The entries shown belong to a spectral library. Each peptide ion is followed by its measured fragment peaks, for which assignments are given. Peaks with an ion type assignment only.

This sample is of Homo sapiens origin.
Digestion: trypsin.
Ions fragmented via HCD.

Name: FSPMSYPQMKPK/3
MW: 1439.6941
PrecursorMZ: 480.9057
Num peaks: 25
101.071 11 Q immonium
104.053 9 M immonium
120.081 100 F immonium
129.102 35 y1-H2O
136.076 25 Y immonium
147.113 16 y1
201.106 31 int(PM-CO)
207.113 62 a2
226.120 17 int(PQ)
226.155 9 y2-H2O
229.101 18 int(PM)
235.107 24 b2
244.165 33 y2
298.121 11 int(SPM-H2O)
316.132 19 int(SPM)
364.709 21 y6²⁺
402.872 18 y10³⁺
479.195 15 int(PMSY)
485.253 19 int(PQMK)
503.298 21 y4
603.805 23 y10²⁺
614.334 11 y5-NH3
728.413 59 y6
978.507 32 y8
1109.550 11 y9
Assignment confidence: firm, 99%

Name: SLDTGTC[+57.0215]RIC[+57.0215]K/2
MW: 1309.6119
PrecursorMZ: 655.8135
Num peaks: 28
129.102 16 y1-H2O
130.086 7 y1-NH3
147.113 15 y1
173.129 100 a2
189.087 5 int(DT-CO)
201.124 33 b2
217.082 7 int(DT)
229.118 4 int(LD)
307.143 18 y2
316.150 18 b3
417.198 5 b4
447.718 5 y7²⁺
489.236 5 y8-H2O²⁺
498.241 38 y8²⁺
546.751 5 y9-H2O²⁺
555.756 25 y9²⁺
576.328 5 y4
646.802 11 prec-H2O²⁺
736.357 12 y5
837.406 13 y6
891.399 8 b8
894.428 43 y7
976.491 5 a9
995.477 31 y8
1004.486 9 b9
1092.495 6 y9-H2O
1093.485 7 y9-NH3
1110.505 48 y9
Assignment confidence: firm, 99%

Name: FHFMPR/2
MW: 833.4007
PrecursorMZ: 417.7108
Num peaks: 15
110.072 26 H immonium
120.082 16 F immonium
158.094 3 y1-NH3
175.120 16 y1
255.147 18 y2-NH3
257.141 21 a2
272.174 9 y2
285.137 44 b2
344.176 48 y5²⁺
386.190 2 y3-NH3
403.215 18 y3
432.208 5 b3
533.258 1 y4-NH3
550.285 100 y4
687.344 6 y5
Assignment confidence: firm, 99%

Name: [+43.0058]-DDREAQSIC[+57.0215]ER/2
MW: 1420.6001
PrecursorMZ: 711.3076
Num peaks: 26
158.094 3 y1-NH3
175.121 15 y1
287.135 2 y2-NH3
290.081 4 int(C[+57.0215]E)
304.161 3 y2
430.169 3 b3
447.165 10 y3-NH3
464.192 7 y3
542.185 4 b4-NH3
566.264 6 y9-NH3²⁺
574.777 36 y9²⁺
577.278 4 y4
623.283 2 y10-H2O²⁺
623.779 6 y10-NH3²⁺
632.291 100 y10²⁺
664.308 13 y5
702.794 51 prec-NH3²⁺
758.304 2 b6
775.340 3 y6-NH3
792.367 8 y6
845.334 3 b7
863.404 16 y7
930.429 4 a8
958.420 4 b8
974.435 3 y8-H2O
992.446 13 y8
Assignment confidence: firm, 99%